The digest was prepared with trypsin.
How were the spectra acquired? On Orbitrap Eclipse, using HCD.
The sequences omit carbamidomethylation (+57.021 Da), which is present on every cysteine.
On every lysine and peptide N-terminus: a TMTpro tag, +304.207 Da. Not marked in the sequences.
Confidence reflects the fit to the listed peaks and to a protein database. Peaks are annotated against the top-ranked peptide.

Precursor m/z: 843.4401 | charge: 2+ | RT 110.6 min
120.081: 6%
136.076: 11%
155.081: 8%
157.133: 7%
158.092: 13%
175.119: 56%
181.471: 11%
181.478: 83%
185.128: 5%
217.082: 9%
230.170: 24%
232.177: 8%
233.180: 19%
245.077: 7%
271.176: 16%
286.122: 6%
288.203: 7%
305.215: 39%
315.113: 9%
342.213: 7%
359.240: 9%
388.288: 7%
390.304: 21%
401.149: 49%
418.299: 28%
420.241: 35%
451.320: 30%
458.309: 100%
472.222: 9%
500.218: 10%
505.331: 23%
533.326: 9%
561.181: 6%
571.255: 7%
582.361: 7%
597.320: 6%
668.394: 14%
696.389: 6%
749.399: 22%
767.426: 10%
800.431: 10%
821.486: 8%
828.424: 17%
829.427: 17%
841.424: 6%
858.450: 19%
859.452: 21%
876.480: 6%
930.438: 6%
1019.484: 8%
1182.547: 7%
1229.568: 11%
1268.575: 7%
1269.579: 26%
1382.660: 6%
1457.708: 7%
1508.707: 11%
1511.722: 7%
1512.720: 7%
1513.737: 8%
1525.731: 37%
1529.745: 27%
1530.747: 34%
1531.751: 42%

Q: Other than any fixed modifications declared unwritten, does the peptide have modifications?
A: No reportable modification.

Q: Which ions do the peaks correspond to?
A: immonium Y at 136.076, y1-NH3 at 158.092, y1 at 175.119, y2-NH3 at 271.176, PGM internal at 286.122, y2 at 288.203, whole tag at 305.215, CPG internal at 315.113, y3-NH3 at 342.213, y3 at 359.240, a1 at 390.304, PGMD internal at 401.149, b1 at 418.299, y4 at 458.309, PGMDV internal at 500.218, b2 at 505.331, PGMDVA internal at 571.255, b3 at 668.394, a4 at 800.431, b4 at 828.424, b4 iso1 at 829.427, y8-NH3 at 841.424, y8 at 858.450, y11 at 1268.575

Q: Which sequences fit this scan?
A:
#1 LSYCPGMDVALR [0.99]

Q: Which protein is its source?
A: Sodium/potassium-transporting ATPase subunit alpha-3 (ATP1A3, P13637, Homo sapiens), residues 958 to 969 (shared; other genes: 1).

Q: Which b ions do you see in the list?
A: b1, b2, b3 and b4.

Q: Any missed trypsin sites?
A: No site was missed.

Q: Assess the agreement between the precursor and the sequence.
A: Expected m/z 843.4373; deviation +3.3 ppm.